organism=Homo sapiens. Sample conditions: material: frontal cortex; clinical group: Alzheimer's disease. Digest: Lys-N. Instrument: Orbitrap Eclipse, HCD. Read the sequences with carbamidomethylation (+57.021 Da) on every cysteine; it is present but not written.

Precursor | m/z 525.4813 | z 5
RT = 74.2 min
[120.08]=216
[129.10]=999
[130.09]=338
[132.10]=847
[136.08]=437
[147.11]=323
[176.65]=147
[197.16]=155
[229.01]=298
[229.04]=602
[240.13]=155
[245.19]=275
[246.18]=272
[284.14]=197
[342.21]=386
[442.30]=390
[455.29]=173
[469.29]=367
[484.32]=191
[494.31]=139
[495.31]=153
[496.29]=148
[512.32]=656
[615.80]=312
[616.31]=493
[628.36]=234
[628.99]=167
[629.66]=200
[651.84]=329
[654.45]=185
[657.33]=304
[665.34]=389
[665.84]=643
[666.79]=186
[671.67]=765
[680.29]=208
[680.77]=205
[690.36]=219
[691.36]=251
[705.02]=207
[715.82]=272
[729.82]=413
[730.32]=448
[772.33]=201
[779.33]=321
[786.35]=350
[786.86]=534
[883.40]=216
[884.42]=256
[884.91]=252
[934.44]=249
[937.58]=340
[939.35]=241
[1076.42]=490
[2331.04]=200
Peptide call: KVNLGVGAYRTDDCHPWVLPVVK
Chance of being right: 0.90
Competing matches: none
Molecular formula: C119H187N33O32S
Share of listed intensity explained: 34%
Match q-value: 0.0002
Source protein: Aspartate aminotransferase, cytoplasmic (GOT1, P17174)
Location: 33-55
Identified fragments:
[120.08]=216 (n/a)
[129.10]=999 (y1-H2O)
[130.09]=338 (y1-NH3)
[132.10]=847 (n/a)
[136.08]=437 (Imm-Y)
[147.11]=323 (y1)
[176.65]=147 (n/a)
[197.16]=155 (n/a)
[229.01]=298 (n/a)
[229.04]=602 (n/a)
[240.13]=155 (n/a)
[245.19]=275 (n/a)
[246.18]=272 (y2)
[284.14]=197 (n/a)
[342.21]=386 (b3)
[442.30]=390 (y4)
[455.29]=173 (b4)
[469.29]=367 (y8++)
[484.32]=191 (n/a)
[494.31]=139 (b5-H2O)
[495.31]=153 (n/a)
[496.29]=148 (internal PWVL)
[512.32]=656 (b5)
[615.80]=312 (n/a)
[616.31]=493 (n/a)
[628.36]=234 (n/a)
[628.99]=167 (y15+++)
[629.66]=200 (n/a)
[651.84]=329 (n/a)
[654.45]=185 (y6)
[657.33]=304 (n/a)
[665.34]=389 (n/a)
[665.84]=643 (n/a)
[666.79]=186 (n/a)
[671.67]=765 (y17+++)
[680.29]=208 (n/a)
[680.77]=205 (n/a)
[690.36]=219 (n/a)
[691.36]=251 (n/a)
[705.02]=207 (n/a)
[715.82]=272 (n/a)
[729.82]=413 (n/a)
[730.32]=448 (n/a)
[772.33]=201 (n/a)
[779.33]=321 (n/a)
[786.35]=350 (n/a)
[786.86]=534 (n/a)
[883.40]=216 (n/a)
[884.42]=256 (n/a)
[884.91]=252 (n/a)
[934.44]=249 (n/a)
[937.58]=340 (y8)
[939.35]=241 (n/a)
[1076.42]=490 (n/a)
[2331.04]=200 (n/a)